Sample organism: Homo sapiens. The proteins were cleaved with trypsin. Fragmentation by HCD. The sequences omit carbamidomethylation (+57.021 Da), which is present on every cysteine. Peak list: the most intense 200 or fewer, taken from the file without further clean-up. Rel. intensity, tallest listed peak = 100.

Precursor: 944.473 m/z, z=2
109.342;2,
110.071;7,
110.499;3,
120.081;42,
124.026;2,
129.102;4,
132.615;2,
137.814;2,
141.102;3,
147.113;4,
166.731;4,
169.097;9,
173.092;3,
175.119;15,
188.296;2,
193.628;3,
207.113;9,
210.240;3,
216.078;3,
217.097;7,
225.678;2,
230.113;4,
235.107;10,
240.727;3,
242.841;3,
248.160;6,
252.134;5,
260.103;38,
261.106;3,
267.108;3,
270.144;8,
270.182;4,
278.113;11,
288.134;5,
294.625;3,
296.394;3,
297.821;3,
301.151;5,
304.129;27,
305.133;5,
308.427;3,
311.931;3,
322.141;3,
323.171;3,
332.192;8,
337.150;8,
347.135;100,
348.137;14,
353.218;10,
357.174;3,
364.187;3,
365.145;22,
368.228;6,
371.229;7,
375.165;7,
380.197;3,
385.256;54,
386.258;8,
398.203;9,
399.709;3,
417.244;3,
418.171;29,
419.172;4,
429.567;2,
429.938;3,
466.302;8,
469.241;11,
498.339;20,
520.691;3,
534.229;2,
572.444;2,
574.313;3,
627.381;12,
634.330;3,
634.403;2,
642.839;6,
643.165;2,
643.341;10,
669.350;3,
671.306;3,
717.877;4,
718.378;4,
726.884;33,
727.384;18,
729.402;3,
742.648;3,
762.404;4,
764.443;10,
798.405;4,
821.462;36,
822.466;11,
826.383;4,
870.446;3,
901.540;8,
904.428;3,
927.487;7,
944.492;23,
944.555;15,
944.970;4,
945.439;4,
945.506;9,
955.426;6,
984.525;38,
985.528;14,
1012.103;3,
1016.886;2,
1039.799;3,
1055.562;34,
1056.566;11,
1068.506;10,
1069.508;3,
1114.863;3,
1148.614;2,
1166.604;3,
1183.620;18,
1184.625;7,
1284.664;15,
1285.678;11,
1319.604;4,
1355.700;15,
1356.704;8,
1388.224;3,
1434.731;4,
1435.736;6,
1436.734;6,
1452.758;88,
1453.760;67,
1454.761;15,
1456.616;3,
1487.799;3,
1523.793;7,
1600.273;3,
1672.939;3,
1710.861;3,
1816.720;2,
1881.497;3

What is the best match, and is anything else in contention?
  [Carbamyl]-SFSAPATQAYGHEIPLR | 99%

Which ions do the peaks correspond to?
  175.119 y1
  385.256 y3
  498.339 y4
  627.381 y5
  764.443 y6
  821.462 y7
  984.525 y8
  1055.562 y9
  1183.620 y10
  1284.664 y11
  642.839 y11++
  1355.700 y12
  1452.758 y13
  726.884 y13++
  1523.793 y14
  762.404 y14++
  278.113 b2
  365.145 b3
  368.228 y3-NH3
  1166.604 y10-NH3
  634.330 y11-NH3++
  669.350 y12-H2O++
  1435.736 y13-NH3
  717.877 y13-H2O++
  870.446 y16-H2O++
  260.103 b2-H2O
  347.135 b3-H2O
  418.171 b4-H2O
  337.150 a3
  141.102 internal AP-CO
  169.097 internal AP
  173.092 internal AT
  207.113 internal FS-CO
  217.097 internal FS-H2O
  230.113 internal TQ
  235.107 internal FS
  252.134 internal PAT-H2O
  267.108 internal HE
  270.144 internal PAT
  301.151 internal ATQ
  398.203 internal PATQ
  469.241 internal PATQA
  110.071 immonium H
  120.081 immonium F
  261.106 b2-H2O iso1
  348.137 b3-H2O iso1
  386.258 y3 iso1
  419.172 b4-H2O iso1
  718.378 y13-H2O++ iso1
  727.384 y13++ iso1
  822.466 y7 iso1
  985.528 y8 iso1
  1056.566 y9 iso1
  1184.625 y10 iso1
  1285.678 y11 iso1
  1356.704 y12 iso1
  1436.734 y13-NH3 iso1
  1453.760 y13 iso1
  1454.761 y13 iso2